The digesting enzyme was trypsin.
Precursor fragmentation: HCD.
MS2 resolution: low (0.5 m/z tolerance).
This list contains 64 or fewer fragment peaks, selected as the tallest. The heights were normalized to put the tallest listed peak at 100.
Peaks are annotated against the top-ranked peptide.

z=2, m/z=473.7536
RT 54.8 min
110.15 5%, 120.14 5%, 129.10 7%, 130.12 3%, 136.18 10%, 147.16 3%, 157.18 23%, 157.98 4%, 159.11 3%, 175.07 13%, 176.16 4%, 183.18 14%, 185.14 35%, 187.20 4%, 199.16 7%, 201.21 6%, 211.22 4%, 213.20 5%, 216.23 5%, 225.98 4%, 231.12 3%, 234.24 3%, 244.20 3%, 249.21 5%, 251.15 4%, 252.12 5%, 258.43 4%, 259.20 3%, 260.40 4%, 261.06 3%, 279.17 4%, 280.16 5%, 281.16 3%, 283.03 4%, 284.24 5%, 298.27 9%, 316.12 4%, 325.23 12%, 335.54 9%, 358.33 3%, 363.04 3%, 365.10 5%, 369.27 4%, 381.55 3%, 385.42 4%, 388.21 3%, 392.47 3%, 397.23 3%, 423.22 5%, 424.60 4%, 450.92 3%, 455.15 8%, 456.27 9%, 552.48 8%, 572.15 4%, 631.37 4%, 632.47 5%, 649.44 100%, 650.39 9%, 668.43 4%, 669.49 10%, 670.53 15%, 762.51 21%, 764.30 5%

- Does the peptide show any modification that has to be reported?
  No, none to report.

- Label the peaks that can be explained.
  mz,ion
120.14,immonium F
157.18,a_2 or y_1-H2O
175.07,y_1
185.14,b_2
280.16,b_3-H2O
298.27,b_3
325.23,y_5++
423.22,y_3
552.48,y_4
631.37,y_5-H2O
649.44,y_5
650.39,y_5 M+1
762.51,y_6

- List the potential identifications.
  SPLPEFTR
Confidence: 0.99

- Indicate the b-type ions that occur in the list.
  b2 and b3.

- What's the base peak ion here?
  mz=649.44; ion=y_5; description=the last 5 residues (PEFTR), charge 1+

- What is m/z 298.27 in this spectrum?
  mz=298.27; ion=b_3; description=the first 3 residues (SPL), charge 1+

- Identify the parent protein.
  Ferrochelatase (hemH, Q9RV98), residues 58 to 65.